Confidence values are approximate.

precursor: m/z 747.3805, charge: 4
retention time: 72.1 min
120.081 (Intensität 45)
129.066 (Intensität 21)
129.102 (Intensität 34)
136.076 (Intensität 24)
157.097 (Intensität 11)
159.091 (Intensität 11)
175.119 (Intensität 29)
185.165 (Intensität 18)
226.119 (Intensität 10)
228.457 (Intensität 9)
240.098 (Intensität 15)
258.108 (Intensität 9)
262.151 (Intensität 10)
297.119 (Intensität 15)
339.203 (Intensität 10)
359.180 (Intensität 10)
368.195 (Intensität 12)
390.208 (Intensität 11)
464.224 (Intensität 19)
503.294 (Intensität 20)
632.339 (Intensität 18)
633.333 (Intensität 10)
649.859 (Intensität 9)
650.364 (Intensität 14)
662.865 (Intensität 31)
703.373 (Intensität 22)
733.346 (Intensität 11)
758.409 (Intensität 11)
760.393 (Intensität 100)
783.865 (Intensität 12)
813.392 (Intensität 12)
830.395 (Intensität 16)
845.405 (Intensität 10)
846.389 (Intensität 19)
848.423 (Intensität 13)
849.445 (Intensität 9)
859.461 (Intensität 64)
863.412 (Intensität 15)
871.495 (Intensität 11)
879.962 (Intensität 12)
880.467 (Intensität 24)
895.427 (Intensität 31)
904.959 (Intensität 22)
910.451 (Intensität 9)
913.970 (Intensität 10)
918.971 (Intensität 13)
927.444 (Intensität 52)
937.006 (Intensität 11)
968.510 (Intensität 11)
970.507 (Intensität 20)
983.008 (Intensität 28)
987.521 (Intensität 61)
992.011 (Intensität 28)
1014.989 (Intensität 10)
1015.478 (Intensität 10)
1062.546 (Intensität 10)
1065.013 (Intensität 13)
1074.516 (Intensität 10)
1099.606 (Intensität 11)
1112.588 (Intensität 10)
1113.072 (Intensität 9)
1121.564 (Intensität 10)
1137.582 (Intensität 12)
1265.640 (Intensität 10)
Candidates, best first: {"GVGGLMNSFPPPQGHAQNPLQVGAELQSR": "90%"}
Formula: C129H204N40O40S
Calculated monoisotopic mass: 2985.4879 Da
Precursor error: +1.7 ppm
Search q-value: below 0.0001
Taxon: Homo sapiens
Observed mass: 2985.493 Da
Fragment assignments: 175.12 y_1, 262.15 y_2, 390.21 y_3, 503.29 y_4, 632.34 y_5, 703.37 y_6, 760.39 y_7, 859.46 y_8, 987.52 y_9, 1062.55 y_20^2, 157.10 b_2, 863.41 b_9, 895.43 b_18^2, 845.41 b_9-H2O, 846.39 b_9-NH3, 129.10 a_2, 129.07 int(GA), 226.12 int(PQ), 240.10 int(GAE-H2O), 258.11 int(GAE), 339.20 int(PLQ), 120.08 immonium F

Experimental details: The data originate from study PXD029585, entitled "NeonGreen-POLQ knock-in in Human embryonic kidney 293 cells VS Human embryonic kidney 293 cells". Species: Homo sapiens. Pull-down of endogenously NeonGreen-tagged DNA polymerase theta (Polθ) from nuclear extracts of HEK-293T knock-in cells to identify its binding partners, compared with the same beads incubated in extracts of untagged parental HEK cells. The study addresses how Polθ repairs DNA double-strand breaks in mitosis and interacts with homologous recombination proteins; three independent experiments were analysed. The sample: strain: HEK-293T; material: nuclear extract; extract: mNeonGreen-Trap immunoprecipitation. The proteins underwent trypsin digestion. Setup: Orbitrap Exploris 480, HCD.